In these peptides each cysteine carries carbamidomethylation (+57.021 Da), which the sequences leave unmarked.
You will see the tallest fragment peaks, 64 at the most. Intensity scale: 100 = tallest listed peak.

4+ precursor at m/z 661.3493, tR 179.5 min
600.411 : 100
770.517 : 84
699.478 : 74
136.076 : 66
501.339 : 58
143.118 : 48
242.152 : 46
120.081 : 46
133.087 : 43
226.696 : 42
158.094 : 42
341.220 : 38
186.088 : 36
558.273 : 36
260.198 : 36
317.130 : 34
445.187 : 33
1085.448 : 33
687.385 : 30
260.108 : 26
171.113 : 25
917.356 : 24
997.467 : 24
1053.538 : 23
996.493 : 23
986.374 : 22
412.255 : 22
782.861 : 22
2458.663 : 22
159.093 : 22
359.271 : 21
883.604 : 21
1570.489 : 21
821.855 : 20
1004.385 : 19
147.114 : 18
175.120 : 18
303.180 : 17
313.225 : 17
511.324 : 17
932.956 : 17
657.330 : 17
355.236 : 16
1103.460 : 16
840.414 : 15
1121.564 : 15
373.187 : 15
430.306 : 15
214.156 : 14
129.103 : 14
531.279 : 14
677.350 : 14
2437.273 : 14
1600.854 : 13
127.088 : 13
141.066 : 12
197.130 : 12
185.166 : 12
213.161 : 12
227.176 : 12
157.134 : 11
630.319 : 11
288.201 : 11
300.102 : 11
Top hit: NAMQIVGFMDHEAESVLAVVAAVLK 99%
PTMs: none
Calculated monoisotopic mass: 2641.3608 Da
Share of listed intensity explained: 56%
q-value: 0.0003
Source protein: Unconventional myosin-Ib (MYO1B, O43795)
Species: Homo sapiens
Precursor neutral mass: 2641.368 Da
Residues whose order the peaks leave open: N1-A2, G7-V16
Fragment annotation:
* 120.081 = imm F
* 129.103 = y1-H2O
* 143.118 = internal-AV-CO
* 147.114 = y1
* 158.094 = a2
* 171.113 = internal-AV
* 185.166 = internal-IV-CO
* 186.088 = b2
* 213.161 = internal-IV
* 214.156 = internal-QI-CO
* 242.152 = internal-QI
* 260.108 = internal-MQ
* 260.198 = y2
* 300.102 = b3-NH3
* 317.130 = b3
* 341.220 = internal-QIV
* 355.236 = internal-AAVL
* 359.271 = y3
* 430.306 = y4
* 445.187 = b4
* 501.339 = y5
* 558.273 = b5
* 600.411 = y6
* 657.330 = b6
* 699.478 = y7
* 770.517 = y8
* 821.855 = b15-H2O²⁺
* 883.604 = y9

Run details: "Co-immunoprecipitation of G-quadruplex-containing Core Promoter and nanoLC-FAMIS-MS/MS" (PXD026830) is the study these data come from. The sample comes from Homo sapiens. Experimental condition: strain: HEK293T; material: nuclear extract; extract: pull-down with biotinylated G4-containing core promoter DNA; treatment: TMPyP4; dose: 20 µM. The peptides result from digestion with trypsin. Fragmentation: HCD; instrument: Orbitrap Exploris 480.